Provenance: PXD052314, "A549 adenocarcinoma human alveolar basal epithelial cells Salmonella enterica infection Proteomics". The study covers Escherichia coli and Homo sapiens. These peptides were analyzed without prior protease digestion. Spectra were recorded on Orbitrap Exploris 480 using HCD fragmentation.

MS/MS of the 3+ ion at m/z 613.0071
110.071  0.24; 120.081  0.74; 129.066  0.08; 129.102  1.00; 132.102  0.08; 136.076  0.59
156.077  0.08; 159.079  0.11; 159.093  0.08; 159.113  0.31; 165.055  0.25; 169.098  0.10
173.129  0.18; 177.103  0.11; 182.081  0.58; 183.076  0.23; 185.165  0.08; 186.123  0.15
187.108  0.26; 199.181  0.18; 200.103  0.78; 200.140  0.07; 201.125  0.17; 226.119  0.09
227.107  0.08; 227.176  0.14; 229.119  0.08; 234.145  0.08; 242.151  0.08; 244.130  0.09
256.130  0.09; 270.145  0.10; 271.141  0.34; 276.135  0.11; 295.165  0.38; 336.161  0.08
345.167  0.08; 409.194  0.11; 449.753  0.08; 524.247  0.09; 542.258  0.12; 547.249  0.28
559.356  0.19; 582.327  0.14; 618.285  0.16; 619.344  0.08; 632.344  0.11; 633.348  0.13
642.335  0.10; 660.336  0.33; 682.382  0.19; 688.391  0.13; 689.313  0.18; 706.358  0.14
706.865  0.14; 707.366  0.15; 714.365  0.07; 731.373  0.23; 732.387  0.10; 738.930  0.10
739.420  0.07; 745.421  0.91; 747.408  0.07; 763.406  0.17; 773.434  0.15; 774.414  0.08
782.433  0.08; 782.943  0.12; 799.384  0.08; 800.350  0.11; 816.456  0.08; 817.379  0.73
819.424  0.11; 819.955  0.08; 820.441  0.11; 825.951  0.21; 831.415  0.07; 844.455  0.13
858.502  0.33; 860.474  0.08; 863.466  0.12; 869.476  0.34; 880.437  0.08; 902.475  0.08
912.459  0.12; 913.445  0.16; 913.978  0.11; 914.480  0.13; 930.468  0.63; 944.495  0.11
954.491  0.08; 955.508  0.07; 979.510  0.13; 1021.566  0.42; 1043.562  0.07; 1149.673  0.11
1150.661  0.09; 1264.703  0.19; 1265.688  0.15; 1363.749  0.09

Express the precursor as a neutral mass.
The value is 1835.999 Da, the product of (m/z − 1.00728) and 3.

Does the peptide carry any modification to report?
No modifications to list.

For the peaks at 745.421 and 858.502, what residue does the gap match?
A residue mass of 113.084, that of leucine or isoleucine (L/I), matches the observed gap of 113.081.

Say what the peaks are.
132.102: y1; 559.356: y5; 688.391: y6; 745.421: y7; 858.502: y8; 1021.566: y9; 1149.673: y10; 1264.703: y11; 1363.749: y12; 682.382: y12²⁺; 738.930: y13²⁺; 782.433: y14²⁺; 825.951: y15²⁺; 869.476: y16²⁺; 187.108: b2; 816.456: b8; 979.510: b9; 227.176: y2-H2O; 773.434: y14-H2O²⁺; 860.474: y16-H2O²⁺; 169.098: b2-H2O; 256.130: b3-H2O; 844.455: b16-H2O²⁺; 159.113: a2; 136.076: imm(Y)

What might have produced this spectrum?
VSSSIVDKYIGESARLI 99%

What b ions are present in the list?
b2, b8 and b9.

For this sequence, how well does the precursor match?
The error is +0.1 ppm, given a calculated m/z of 613.0070.